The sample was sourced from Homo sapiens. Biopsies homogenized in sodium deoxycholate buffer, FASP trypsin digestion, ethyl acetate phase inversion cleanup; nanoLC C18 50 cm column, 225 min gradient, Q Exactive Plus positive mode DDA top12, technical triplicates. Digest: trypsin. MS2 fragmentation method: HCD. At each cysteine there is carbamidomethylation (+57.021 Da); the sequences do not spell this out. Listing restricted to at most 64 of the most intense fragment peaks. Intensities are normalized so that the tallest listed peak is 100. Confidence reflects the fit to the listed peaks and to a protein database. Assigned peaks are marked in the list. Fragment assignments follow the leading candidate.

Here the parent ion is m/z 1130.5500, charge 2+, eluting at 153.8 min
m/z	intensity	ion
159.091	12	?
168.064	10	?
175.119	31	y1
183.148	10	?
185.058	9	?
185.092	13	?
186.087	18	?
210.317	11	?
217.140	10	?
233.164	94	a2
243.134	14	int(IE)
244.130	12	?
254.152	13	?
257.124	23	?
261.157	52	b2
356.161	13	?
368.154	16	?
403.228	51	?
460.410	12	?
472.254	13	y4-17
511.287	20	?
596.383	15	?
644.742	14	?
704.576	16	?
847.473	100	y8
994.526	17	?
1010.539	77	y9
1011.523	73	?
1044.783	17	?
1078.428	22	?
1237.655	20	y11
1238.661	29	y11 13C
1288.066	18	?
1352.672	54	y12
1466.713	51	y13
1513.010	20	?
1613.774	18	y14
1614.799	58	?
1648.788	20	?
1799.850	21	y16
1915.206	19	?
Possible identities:
1. FIEAGQ(deam)FNDNLYGTSIQSVR | 80%
2. FIEAGQFNDNLYGTSIQSVR picked at isotope +1 | 10%